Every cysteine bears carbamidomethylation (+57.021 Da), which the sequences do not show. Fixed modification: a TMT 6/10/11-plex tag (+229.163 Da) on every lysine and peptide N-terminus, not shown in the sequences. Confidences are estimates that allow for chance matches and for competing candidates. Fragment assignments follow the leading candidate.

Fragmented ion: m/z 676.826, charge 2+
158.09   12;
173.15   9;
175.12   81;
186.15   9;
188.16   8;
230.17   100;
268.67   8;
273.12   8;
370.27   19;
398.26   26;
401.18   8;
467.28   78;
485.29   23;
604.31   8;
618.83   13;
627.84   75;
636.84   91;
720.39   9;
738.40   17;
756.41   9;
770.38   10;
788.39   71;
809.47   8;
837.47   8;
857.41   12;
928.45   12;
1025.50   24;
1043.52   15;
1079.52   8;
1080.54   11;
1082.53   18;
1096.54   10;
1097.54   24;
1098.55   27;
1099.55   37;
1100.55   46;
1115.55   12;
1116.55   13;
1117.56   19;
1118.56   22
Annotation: {"y1+ +R": 175.12, "y5+": 604.31, "y7+ +PS": 788.39, "b2+ +PA": 398.26, "y1-NH3+": 158.09, "y2-NH3+": 273.12, "y3-NH3+": 401.18, "y7-H2O+": 770.38, "y8-H3PO4+": 857.41, "y9-H3PO4+": 928.45, "b3-H3PO4+": 467.28, "b6-H3PO4+": 738.40, "b7-H3PO4+": 837.47, "b9-H3PO4+": 1080.54, "a2+": 370.27, "precursor-H3PO4++": 627.84, "whole tag": 230.17}
Assignment: PAS(ph)PSSVQDR
Posterior probability: 95%
Molecular formula: C50[13C]4H91N15[15N]O22P | Calculated monoisotopic mass: 1351.6336 Da | Intensity explained: 55% | Protein: Transport and Golgi organization protein 1 homolog (Mia3, Q8BI84) | Location: 1913-1922 | Organism: Mus musculus | Order not fixed by the main ion series: P1-A2, P4-S5, S6-D9

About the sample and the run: Source species: Mus musculus. Experimental condition: strain: C57BL/6J; material: pancreatic islets.